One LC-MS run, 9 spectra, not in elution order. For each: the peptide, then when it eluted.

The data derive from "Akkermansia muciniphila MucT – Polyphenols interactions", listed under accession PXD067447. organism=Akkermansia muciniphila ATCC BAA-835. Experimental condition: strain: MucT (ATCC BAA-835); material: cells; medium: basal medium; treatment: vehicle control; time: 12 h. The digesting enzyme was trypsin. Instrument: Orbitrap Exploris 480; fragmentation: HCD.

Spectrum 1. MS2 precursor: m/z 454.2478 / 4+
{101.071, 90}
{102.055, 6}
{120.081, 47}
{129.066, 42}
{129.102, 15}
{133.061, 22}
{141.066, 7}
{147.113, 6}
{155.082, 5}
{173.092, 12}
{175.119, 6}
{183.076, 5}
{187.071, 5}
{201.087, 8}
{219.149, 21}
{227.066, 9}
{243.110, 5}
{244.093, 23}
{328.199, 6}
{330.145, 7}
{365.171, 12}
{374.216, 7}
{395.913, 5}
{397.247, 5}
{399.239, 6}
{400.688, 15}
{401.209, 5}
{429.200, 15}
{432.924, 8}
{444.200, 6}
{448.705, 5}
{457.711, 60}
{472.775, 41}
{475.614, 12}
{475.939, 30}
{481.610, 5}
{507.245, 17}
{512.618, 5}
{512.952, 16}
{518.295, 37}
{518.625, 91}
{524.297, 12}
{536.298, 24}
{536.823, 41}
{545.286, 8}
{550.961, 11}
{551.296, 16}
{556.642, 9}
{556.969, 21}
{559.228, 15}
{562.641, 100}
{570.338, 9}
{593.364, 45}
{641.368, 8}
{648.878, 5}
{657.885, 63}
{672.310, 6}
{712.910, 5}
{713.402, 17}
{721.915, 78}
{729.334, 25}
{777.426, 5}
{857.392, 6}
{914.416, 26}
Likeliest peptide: GADQQEIKFRAPVQAR - 99%
What each peak is: a2 (101.071) | imm. E (102.055) | imm. F (120.081) | b2 (129.066) | y1 (175.119) | int. AD (187.071) | b3 (244.093) | y3 (374.216) | y10^3 (395.913) | y7^2 (399.239) | y8^2 (472.775) | y12^3 (481.610) | int. EIKF (518.295) | y13^3 (524.297) | y9^2 (536.823) | y14^3 (562.641) | y5 (570.338) | y10^2 (593.364) | y6 (641.368) | y11-H2O^2 (648.878) | y11^2 (657.885) | y12-H2O^2 (712.910) | y12-NH3^2 (713.402) | y12^2 (721.915) | y13-NH3^2 (777.426)
Further peaks fit a co-eluting peptide: EAFVGGAGIDHCGK (3+), giving y1 (147.113) | b2 (201.087) | y4 (444.200) | y5 (559.228) | y6 (672.310) | y7 (729.334) | y9 (857.392) | y10 (914.416)
Recorded at 17.8 min

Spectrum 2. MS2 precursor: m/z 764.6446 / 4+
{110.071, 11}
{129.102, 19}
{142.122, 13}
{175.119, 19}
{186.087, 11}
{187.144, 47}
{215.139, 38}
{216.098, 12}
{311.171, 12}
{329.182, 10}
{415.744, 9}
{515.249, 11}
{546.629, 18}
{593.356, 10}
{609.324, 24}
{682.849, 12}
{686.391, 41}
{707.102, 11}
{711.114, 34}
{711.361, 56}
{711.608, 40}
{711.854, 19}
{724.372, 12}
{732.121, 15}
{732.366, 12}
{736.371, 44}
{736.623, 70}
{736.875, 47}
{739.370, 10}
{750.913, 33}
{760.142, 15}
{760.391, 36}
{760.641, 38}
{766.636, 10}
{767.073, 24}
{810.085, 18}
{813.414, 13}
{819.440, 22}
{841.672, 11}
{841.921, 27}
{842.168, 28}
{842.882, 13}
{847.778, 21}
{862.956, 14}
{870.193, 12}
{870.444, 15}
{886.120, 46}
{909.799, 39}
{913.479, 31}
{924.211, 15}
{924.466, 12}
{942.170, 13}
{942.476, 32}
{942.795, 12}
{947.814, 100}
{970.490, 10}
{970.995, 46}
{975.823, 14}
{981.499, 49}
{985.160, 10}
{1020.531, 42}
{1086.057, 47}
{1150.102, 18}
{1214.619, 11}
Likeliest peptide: LTNADLEKMVDTSHEWIIERTGIVER - 99%
What each peak is: imm. H (110.071) | y1 (175.119) | int. NA (186.087) | a2 (187.144) | b2 (215.139) | int. TN (216.098) | b3-H2O (311.171) | b3 (329.182) | y7^2 (415.744) | b5 (515.249) | y13^3 (546.629) | y10^2 (593.356) | y15^3 (609.324) | y11^2 (686.391) | y24^4 (711.114) | y24^4 M+1 (711.361) | y24^4 M+2 (711.608) | y24^4 M+3 (711.854) | y18^3 (724.372) | y25^4 (736.371) | y25^4 M+1 (736.623) | y25^4 M+2 (736.875) | b7-H2O (739.370) | y12^2 (750.913) | p-H2O^4 (760.142) | p-NH3^4 (760.391) | p-NH3^4 M+1 (760.641) | y19^3 (767.073) | y20^3 (810.085) | y13^2 (819.440) | y21^3 (847.778) | y14^2 (862.956) | y22^3 (886.120) | y23^3 (909.799) | y15^2 (913.479) | y24^3 (947.814) | y16^2 (970.995) | y25^3 (981.499) | y17^2 (1020.531) | y18^2 (1086.057) | y19^2 (1150.102) | y20^2 (1214.619)
Recorded at 41.6 min

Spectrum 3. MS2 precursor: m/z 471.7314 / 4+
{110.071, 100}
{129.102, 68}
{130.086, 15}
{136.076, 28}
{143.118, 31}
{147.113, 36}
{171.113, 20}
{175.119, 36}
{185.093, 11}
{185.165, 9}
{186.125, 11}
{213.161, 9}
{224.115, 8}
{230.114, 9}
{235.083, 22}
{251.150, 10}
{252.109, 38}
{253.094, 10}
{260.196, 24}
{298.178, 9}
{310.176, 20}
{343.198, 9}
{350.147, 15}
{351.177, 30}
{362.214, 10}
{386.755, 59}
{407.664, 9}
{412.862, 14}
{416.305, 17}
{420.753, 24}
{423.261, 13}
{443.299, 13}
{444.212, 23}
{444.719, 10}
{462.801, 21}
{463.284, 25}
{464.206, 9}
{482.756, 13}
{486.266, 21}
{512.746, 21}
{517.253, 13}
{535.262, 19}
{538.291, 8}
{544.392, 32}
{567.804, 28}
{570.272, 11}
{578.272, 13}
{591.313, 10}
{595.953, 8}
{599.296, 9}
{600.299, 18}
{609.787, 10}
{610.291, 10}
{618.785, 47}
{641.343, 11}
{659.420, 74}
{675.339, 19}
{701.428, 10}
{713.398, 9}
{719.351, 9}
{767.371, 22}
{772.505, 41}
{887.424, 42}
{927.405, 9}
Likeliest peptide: VNHPSLPDHPDHDLYK - 99%
What each peak is: imm. H (110.071) | y1-H2O (129.102) | y1-NH3 (130.086) | imm. Y (136.076) | y1 (147.113) | a2 (186.125) | int. PSL (298.178) | y2 (310.176) | int. PDH (350.147) | b3 (351.177) | y10^3 (412.862) | y3 (423.261) | y7^2 (444.212) | y8^2 (512.746) | b5-H2O (517.253) | b5 (535.262) | y4 (538.291) | y10-H2O^2 (609.787) | y10-H2O^2 M+1 (610.291) | y10^2 (618.785) | y5 (675.339) | y13^2 (767.371) | y7 (887.424)
Recorded at 15.9 min

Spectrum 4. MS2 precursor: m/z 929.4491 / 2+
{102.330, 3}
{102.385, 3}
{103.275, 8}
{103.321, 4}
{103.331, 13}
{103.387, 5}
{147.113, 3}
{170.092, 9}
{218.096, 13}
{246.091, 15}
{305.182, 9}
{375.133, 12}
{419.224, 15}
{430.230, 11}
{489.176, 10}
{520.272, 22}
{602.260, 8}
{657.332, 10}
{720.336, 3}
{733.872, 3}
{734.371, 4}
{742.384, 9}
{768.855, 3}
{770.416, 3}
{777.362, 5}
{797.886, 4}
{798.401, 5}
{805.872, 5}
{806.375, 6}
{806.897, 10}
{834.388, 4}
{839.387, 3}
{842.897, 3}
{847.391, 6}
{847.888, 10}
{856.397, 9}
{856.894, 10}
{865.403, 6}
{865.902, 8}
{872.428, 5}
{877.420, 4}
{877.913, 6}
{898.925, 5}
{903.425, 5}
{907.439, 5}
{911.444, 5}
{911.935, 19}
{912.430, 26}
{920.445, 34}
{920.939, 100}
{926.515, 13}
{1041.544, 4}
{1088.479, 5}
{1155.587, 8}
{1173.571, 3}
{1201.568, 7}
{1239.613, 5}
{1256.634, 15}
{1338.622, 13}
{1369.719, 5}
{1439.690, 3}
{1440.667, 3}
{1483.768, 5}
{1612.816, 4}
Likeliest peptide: NMENLTNDRLHTNGTK - 99%
What each peak is: y1 (147.113) | a2 (218.096) | b2 (246.091) | y3 (305.182) | b3 (375.133) | y4 (419.224) | b4 (489.176) | y5 (520.272) | b5 (602.260) | y6 (657.332) | b12^2 (720.336) | y13-NH3^2 (733.872) | y13-NH3^2 M+1 (734.371) | y13^2 (742.384) | y7 (770.416) | b13^2 (777.362) | b14^2 (805.872) | b14^2 M+1 (806.375) | b15-H2O^2 (847.391) | b15-NH3^2 (847.888) | b15^2 (856.397) | b15^2 M+1 (856.894) | y15^2 (872.428) | p-H2O^2 (920.445) | p-NH3^2 (920.939) | y8 (926.515) | y9 (1041.544) | b9 (1088.479) | y10 (1155.587) | a10 (1173.571) | b10 (1201.568) | y11-NH3 (1239.613) | y11 (1256.634) | b11 (1338.622) | y12 (1369.719) | y13 (1483.768) | y14 (1612.816)
Recorded at 14.0 min

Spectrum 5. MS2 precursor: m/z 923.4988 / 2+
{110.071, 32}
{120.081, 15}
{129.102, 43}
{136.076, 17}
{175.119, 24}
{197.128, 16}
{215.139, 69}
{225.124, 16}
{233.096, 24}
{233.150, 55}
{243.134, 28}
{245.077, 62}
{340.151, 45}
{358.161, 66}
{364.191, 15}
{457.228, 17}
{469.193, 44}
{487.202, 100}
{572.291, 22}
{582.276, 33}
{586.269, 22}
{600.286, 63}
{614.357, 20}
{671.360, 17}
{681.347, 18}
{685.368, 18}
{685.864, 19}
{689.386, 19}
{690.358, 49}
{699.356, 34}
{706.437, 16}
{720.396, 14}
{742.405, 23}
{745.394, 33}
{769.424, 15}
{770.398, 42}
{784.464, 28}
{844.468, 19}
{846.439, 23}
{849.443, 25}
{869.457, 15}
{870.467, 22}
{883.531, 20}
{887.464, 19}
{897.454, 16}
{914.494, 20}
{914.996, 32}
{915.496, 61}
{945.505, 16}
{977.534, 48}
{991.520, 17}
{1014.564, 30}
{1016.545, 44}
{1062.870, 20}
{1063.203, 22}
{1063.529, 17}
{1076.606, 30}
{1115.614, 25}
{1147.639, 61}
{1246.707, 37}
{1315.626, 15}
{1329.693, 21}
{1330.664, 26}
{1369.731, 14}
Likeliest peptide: EIDELVAVKEKDIMTI - 99%
What each peak is: a2 (215.139) | b2-H2O (225.124) | int. MT (233.096) | y2 (233.150) | b2 (243.134) | int. DE (245.077) | b3-H2O (340.151) | b3 (358.161) | y3 (364.191) | int. DELV (457.228) | b4-H2O (469.193) | b4 (487.202) | a5 (572.291) | b5-H2O (582.276) | b5 (600.286) | a6 (671.360) | b6-H2O (681.347) | b12^2 (685.368) | b12^2 M+1 (685.864) | b6 (699.356) | y6 (720.396) | b7 (770.398) | y7 (849.443) | b8 (869.457) | p-H2O^2 (914.494) | p-NH3^2 (914.996) | p-NH3^2 M+1 (915.496) | y8 (977.534) | y9 (1076.606) | y10 (1147.639) | y11 (1246.707) | b12 (1369.731)
Recorded at 35.1 min

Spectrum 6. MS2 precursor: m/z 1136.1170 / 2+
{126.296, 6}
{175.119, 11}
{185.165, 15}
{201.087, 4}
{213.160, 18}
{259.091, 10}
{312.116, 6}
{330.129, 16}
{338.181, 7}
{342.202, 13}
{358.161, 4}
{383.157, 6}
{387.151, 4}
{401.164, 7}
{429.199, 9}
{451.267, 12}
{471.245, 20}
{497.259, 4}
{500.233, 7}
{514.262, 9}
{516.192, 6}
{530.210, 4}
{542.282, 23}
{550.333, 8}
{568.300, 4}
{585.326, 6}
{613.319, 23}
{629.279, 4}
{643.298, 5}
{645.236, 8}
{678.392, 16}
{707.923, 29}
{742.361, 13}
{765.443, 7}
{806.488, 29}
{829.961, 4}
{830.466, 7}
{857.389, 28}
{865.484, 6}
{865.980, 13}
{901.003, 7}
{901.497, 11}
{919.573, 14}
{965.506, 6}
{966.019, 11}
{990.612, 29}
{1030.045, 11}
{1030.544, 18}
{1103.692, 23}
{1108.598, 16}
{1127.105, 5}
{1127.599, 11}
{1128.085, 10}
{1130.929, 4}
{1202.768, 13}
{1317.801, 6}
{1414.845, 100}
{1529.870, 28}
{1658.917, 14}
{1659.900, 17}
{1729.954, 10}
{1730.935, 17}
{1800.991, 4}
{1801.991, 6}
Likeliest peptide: LVEEAAEDPDVIAIKQVLYR - 99%
What each peak is: y1 (175.119) | a2 (185.165) | int. EA (201.087) | b2 (213.160) | int. EE (259.091) | int. EEA-H2O (312.116) | int. EEA (330.129) | y2 (338.181) | b3 (342.202) | int. VEE (358.161) | int. AAED (387.151) | int. EEAA (401.164) | int. VEEA (429.199) | y3 (451.267) | b4 (471.245) | b5 (542.282) | y4 (550.333) | a6 (585.326) | b6 (613.319) | y5 (678.392) | y12^2 (707.923) | b7 (742.361) | y13^2 (765.443) | y6 (806.488) | y14^2 (829.961) | y14^2 M+1 (830.466) | b8 (857.389) | y15^2 (865.484) | y15^2 M+1 (865.980) | y16^2 (901.003) | y7 (919.573) | y17^2 (965.506) | y8 (990.612) | y18^2 (1030.045) | y18^2 M+1 (1030.544) | y9 (1103.692) | p-H2O^2 (1127.105) | p-NH3^2 (1127.599) | y10 (1202.768) | y11 (1317.801) | y12 (1414.845) | y13 (1529.870) | y14 (1658.917) | y15 (1729.954) | y16 (1800.991) | y16 M+1 (1801.991)
Recorded at 36.9 min

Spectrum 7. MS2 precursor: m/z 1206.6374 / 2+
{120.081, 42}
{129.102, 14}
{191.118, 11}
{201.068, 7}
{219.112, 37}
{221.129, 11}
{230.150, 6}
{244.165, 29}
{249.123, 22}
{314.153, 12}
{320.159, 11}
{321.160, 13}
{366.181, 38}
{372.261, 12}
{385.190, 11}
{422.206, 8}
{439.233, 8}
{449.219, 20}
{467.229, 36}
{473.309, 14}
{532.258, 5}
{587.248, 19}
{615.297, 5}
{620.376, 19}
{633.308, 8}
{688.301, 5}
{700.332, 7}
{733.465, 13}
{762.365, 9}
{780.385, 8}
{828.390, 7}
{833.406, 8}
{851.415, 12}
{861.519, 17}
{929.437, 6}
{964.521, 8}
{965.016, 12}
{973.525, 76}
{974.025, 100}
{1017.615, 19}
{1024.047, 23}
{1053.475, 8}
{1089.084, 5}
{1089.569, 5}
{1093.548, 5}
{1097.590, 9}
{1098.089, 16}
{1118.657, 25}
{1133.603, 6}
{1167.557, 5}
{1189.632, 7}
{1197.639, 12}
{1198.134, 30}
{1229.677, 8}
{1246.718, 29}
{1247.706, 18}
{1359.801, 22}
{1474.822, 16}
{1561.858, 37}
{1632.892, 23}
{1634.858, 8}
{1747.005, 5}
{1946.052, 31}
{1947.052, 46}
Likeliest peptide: FAFTPCLASDIQTGVQLFTKPK - 99%
What each peak is: imm. F (120.081) | y1-H2O (129.102) | a2 (191.118) | int. PC (201.068) | b2 (219.112) | int. FT-CO (221.129) | int. TK (230.150) | y2 (244.165) | int. FT (249.123) | int. PCL (314.153) | int. AFT (320.159) | b3 (366.181) | y3 (372.261) | int. PCLA (385.190) | a4 (439.233) | b4-H2O (449.219) | b4 (467.229) | y4 (473.309) | int. PCLASD (587.248) | y5 (620.376) | y6 (733.465) | b7-H2O (762.365) | b7 (780.385) | b8-H2O (833.406) | b8 (851.415) | y7 (861.519) | y18-H2O^2 (964.521) | y18-NH3^2 (965.016) | y18^2 (973.525) | y18^2 M+1 (974.025) | y9 (1017.615) | y19^2 (1024.047) | b10 (1053.475) | y20-NH3^2 (1089.084) | y20^2 (1097.590) | y20^2 M+1 (1098.089) | y10 (1118.657) | p-H2O^2 (1197.639) | p-NH3^2 (1198.134) | y11-NH3 (1229.677) | y11 (1246.718) | y12 (1359.801) | y13 (1474.822) | y14 (1561.858) | y15 (1632.892) | y18 (1946.052) | y18 M+1 (1947.052)
Recorded at 50.6 min

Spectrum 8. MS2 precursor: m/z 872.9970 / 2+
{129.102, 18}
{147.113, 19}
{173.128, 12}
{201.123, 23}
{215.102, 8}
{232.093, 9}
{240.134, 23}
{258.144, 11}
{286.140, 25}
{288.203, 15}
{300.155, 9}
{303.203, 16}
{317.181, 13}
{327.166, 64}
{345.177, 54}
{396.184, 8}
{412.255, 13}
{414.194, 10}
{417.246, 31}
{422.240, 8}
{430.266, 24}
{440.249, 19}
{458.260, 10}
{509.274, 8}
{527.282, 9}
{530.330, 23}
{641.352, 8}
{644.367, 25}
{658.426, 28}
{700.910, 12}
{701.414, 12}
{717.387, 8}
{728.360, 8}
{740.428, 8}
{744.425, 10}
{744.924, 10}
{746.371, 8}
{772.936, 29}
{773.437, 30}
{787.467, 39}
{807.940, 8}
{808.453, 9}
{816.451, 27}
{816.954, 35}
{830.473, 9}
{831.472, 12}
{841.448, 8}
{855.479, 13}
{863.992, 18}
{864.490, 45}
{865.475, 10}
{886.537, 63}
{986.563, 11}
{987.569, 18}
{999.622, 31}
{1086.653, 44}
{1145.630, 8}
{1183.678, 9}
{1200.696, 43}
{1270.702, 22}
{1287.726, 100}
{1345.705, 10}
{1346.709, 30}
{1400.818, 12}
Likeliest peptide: LSGSISNSIVEKINGVK - 99%
What each peak is: y1-H2O (129.102) | y1 (147.113) | a2 (173.128) | b2 (201.123) | int. SGS (232.093) | b3-H2O (240.134) | b3 (258.144) | y3 (303.203) | a4 (317.181) | b4-H2O (327.166) | b4 (345.177) | y4 (417.246) | a5 (430.266) | b5-H2O (440.249) | b5 (458.260) | b6-H2O (527.282) | y5 (530.330) | y12^2 (644.367) | y6 (658.426) | y13^2 (700.910) | y13^2 M+1 (701.414) | b8-H2O (728.360) | y14^2 (744.425) | y14^2 M+1 (744.924) | b8 (746.371) | y15^2 (772.936) | y15^2 M+1 (773.437) | y7 (787.467) | y16-NH3^2 (807.940) | y16^2 (816.451) | y16^2 M+1 (816.954) | b9-H2O (841.448) | p-H2O^2 (863.992) | y8 (886.537) | y9 (999.622) | y10 (1086.653) | y11-NH3 (1183.678) | y11 (1200.696) | y12-NH3 (1270.702) | y12 (1287.726) | y13 (1400.818)
Further peaks fit a co-eluting peptide: VDAIGGSSAGVIINSEVR (2+), giving b2 (215.102) | b3 (286.140) | y6 (717.387) | y7 (830.473) | y9 (986.563) | y14 (1345.705)
Recorded at 29.1 min

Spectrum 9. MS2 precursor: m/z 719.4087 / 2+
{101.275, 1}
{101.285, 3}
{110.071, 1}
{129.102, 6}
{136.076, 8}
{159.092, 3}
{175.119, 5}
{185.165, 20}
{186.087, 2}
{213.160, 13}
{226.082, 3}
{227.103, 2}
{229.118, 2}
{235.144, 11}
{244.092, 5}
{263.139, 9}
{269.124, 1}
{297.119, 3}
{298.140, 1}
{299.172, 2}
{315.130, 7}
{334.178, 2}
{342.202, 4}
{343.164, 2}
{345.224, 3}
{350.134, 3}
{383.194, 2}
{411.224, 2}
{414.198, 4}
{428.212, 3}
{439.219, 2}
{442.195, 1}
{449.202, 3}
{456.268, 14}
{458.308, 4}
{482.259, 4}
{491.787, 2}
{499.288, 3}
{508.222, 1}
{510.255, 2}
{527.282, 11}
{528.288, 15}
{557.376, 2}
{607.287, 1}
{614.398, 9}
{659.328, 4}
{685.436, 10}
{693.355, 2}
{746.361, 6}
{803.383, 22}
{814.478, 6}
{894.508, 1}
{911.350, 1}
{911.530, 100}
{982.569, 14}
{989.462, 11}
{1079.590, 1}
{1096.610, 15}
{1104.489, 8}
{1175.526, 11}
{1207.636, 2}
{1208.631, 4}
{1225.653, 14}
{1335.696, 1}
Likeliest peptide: LVENAPEAGVLAVR - 99%
What each peak is: y1 (175.119) | a2 (185.165) | int. NA (186.087) | b2 (213.160) | int. EN-H2O (226.082) | int. PE (227.103) | int. VE (229.118) | int. EN (244.092) | int. ENA-H2O (297.119) | int. APE (298.140) | int. ENA (315.130) | b3 (342.202) | y3 (345.224) | int. VENA (414.198) | b4-NH3 (439.219) | y9^2 (456.268) | y4 (458.308) | y10^2 (491.787) | a5 (499.288) | b5-NH3 (510.255) | b5 (527.282) | y5 (557.376) | y6 (614.398) | y7 (685.436) | y8 (814.478) | y9-NH3 (894.508) | y9 (911.530) | y10 (982.569) | y11-NH3 (1079.590) | y11 (1096.610) | y12-H2O (1207.636) | y12-NH3 (1208.631) | y12 (1225.653)
Further peaks fit a co-eluting peptide: VYADWGSMPANAR (2+), giving b2 (263.139) | b3 (334.178) | b4 (449.202) | y5 (528.288) | y6 (659.328) | y7 (746.361) | y8 (803.383) | y9 (989.462) | y10 (1104.489) | y11 (1175.526)
Recorded at 26.7 min